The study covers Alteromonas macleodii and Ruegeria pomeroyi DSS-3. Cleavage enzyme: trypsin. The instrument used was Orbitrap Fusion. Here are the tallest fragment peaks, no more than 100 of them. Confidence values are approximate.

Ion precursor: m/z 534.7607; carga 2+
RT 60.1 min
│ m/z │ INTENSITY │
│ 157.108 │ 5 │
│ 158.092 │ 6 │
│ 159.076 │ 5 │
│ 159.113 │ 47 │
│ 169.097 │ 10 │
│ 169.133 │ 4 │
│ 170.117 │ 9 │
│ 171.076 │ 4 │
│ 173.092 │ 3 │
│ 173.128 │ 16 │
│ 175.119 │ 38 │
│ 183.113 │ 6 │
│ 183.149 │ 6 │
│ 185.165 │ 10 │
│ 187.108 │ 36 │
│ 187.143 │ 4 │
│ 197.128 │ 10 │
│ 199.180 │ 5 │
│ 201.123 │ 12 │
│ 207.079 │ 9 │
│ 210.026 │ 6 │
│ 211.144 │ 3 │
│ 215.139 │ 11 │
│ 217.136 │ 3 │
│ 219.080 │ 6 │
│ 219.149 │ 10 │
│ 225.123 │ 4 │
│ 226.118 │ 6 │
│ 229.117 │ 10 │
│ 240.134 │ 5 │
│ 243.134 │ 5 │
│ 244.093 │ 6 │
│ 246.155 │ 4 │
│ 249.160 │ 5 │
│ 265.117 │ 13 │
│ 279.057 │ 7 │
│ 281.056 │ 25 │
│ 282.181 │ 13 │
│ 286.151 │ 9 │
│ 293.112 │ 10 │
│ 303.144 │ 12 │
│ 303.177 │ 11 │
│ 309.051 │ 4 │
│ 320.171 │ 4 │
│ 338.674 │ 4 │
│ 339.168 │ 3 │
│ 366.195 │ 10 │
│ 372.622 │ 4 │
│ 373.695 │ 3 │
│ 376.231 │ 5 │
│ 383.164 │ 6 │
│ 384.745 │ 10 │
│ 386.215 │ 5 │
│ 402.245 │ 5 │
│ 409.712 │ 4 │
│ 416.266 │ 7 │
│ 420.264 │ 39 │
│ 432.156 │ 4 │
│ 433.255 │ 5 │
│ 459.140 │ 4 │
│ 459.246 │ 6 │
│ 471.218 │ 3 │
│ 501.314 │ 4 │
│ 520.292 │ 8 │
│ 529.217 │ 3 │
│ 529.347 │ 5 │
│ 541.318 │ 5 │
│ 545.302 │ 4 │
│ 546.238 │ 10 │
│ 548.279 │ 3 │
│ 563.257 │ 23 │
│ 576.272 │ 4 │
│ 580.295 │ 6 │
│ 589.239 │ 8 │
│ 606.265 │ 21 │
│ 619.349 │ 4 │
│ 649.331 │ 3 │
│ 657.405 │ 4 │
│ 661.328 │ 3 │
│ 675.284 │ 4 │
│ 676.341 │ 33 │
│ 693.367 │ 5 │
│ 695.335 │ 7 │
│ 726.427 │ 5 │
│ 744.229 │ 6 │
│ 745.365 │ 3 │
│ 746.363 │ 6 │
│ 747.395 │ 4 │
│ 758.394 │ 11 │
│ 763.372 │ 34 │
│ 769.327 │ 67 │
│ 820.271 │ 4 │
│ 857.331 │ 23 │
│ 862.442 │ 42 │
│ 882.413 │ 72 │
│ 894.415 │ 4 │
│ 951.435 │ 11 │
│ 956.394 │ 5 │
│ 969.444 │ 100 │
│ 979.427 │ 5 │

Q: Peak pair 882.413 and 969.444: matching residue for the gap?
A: Here the gap is 87.031, a match for serine (S) with its residue mass of 87.032.

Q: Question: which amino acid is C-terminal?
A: That is glycine (G).

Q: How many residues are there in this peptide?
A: Length: 9 residues.

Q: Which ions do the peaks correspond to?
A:
  159.11 a2
  169.10 b2-H2O
  187.11 b2
  207.08 y2
  282.18 b3-H2O
  432.16 y4-H2O
  433.26 LYR internal
  563.26 YRQD internal
  589.24 y5-NH3
  606.27 y5
  619.35 b5
  769.33 y6
  862.44 b7
  882.41 y7
  951.44 y8-H2O
  969.44 y8

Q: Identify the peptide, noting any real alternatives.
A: VSLYRQDMG
Conf.: 99%

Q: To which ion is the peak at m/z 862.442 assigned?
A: Ion: b7. m/z: 862.442. Corresponds to the first 7 residues (VSLYRQD), charge 1+.